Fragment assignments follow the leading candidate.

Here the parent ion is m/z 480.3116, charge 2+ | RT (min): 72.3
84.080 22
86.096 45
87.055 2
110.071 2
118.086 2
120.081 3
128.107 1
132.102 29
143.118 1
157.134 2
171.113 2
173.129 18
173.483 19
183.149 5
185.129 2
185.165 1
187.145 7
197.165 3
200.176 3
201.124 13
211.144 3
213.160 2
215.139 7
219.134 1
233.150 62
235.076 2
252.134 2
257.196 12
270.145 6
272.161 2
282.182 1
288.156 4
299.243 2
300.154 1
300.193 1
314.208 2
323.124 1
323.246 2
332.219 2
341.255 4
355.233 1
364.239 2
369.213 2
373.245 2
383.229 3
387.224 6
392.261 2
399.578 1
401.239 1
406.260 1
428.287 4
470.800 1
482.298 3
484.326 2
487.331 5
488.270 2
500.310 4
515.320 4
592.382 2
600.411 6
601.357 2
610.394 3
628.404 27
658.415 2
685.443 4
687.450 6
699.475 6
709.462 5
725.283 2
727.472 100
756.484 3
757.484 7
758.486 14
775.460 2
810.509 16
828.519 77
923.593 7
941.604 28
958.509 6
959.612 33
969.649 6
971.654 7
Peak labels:
132.102,y1
233.150,y2
332.219,y3
341.255,b3
428.287,b4
515.320,b5
628.404,b6
727.472,b7
364.239,b7^2+
828.519,b8
215.139,y2-18
314.208,y3-18
601.357,y6-18
211.144,b2-17
323.246,b3-18
610.394,b6-18
709.462,b7-18
355.233,b7-18^2+
810.509,b8-18
200.176,a2
600.411,a6
699.475,a7
959.612,parent
173.129,int(LS-28)
185.165,int(VL-28)
201.124,int(LS)
213.160,int(VL)
270.145,int(LSS-18)
282.182,int(VLS-18)
288.156,int(LSS)
300.193,int(VLS)
387.224,int(VLSS)
401.239,int(LSSL)
84.080,Imm-K-17
86.096,Imm-L/I
Peptide candidates:
1. KVLSSLVTL (99%)
Mods: none | Chemical formula: C44H82N10O13 | Calculated monoisotopic mass: 958.6063 Da | Precursor error: +2.5 ppm | Share of listed intensity explained: 73% | Bond coverage: 6 of 8 | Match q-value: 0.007 | Protein match: Rho guanine nucleotide exchange factor 7 (ARHGEF7, Q14155) | Position in protein: 120-128 | Protein's organism: Homo sapiens | Measured neutral mass: 958.609 Da | Residues the ladder does not order: K1-L3

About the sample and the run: The material is from Homo sapiens. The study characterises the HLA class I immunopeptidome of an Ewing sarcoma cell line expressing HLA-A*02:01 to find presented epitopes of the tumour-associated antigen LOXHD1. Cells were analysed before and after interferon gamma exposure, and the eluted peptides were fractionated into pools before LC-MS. The sample: run type: fraction series; strain: SK-N-MC expressing HLA-A*02:01; material: cells; health: Ewing sarcoma; treatment: untreated; extract: HLA class I peptides (bb7.2 immunoprecipitation); fraction: 6. Data were acquired on peptides that had not been treated with a protease. Which instrument? Orbitrap Fusion.